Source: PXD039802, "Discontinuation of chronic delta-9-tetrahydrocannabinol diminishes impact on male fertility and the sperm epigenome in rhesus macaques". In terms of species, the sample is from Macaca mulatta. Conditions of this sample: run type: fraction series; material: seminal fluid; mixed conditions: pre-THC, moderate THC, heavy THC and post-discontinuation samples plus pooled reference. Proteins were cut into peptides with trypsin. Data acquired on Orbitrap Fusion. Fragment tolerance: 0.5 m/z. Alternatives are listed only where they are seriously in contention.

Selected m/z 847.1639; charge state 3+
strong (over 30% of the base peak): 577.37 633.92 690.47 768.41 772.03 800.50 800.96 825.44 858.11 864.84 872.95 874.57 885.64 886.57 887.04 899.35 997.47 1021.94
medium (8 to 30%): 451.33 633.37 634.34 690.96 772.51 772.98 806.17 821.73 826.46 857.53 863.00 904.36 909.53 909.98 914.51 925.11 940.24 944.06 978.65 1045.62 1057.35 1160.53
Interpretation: [+304.2071]-K[+304.2071]PFTAILYGN[+0.9840]GPGYK[+304.2071] - 0.98
Modified residues: a TMTpro tag on the N-terminus, a TMTpro tag on K1, deamidation on N10 and a TMTpro tag on K15
Molecular formula: C102[13C]21H190N20[15N]6O30
Mass error: +1.2 ppm
Cleavages seen: 8 of 14
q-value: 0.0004
Protein: Alkaline phosphatase (ALPL, A0A1D5R5B1)
Residues: 408-422
Species: Macaca mulatta
Observed mass: 2538.470 Da
Order not shown by the fragments: K1-A5, P12-Y14
Fragment matches: 690.47 -> b7²⁺ | 633.92 -> b6²⁺ | 886.57 -> b11²⁺ | 772.03 -> b8²⁺ | 997.47 -> y7 | 825.44 -> y5 | 800.50 -> b9²⁺ | 768.41 -> y4 | 858.11 -> b10²⁺ | 577.37 -> b5²⁺ | 826.46 -> y5+i | 451.33 -> y1 | 1160.53 -> y8